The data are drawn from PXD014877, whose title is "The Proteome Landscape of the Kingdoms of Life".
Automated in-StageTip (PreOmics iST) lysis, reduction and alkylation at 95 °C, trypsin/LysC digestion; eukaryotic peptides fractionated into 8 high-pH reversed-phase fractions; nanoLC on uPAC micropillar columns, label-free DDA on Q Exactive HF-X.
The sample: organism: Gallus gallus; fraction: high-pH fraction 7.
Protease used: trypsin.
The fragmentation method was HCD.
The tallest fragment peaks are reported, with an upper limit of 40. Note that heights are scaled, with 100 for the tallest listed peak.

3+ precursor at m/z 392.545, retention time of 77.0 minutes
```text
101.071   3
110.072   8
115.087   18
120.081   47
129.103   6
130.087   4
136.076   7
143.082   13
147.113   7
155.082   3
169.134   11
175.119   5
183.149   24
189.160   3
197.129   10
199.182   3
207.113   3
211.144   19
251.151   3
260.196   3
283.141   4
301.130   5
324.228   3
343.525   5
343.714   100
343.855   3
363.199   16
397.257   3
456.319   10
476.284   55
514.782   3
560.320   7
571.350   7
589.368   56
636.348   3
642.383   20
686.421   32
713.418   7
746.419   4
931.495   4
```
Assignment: FPGQSVYHIK - confident, 99%
PTMs: none | Elemental formula: C56H82N14O14 | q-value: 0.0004
Peak labels:
```text
101.071   3 <Q immonium>
110.072   8 <H immonium>
115.087   18 <unknown>
120.081   47 <F immonium>
129.103   6 <y1-H2O>
130.087   4 <y1-NH3>
136.076   7 <Y immonium>
143.082   13 <unknown>
147.113   7 <y1>
155.082   3 <unknown>
169.134   11 <unknown>
175.119   5 <unknown>
183.149   24 <unknown>
189.160   3 <unknown>
197.129   10 <unknown>
199.182   3 <unknown>
207.113   3 <unknown>
211.144   19 <unknown>
251.151   3 <unknown>
260.196   3 <y2>
283.141   4 <unknown>
301.130   5 <unknown>
324.228   3 <unknown>
343.525   5 <y9³⁺>
343.714   100 <unknown>
343.855   3 <unknown>
363.199   16 <unknown>
397.257   3 <y3>
456.319   10 <unknown>
476.284   55 <unknown>
514.782   3 <y9²⁺>
560.320   7 <y4>
571.350   7 <unknown>
589.368   56 <unknown>
636.348   3 <unknown>
642.383   20 <unknown>
686.421   32 <unknown>
713.418   7 <unknown>
746.419   4 <y6>
931.495   4 <y8>
```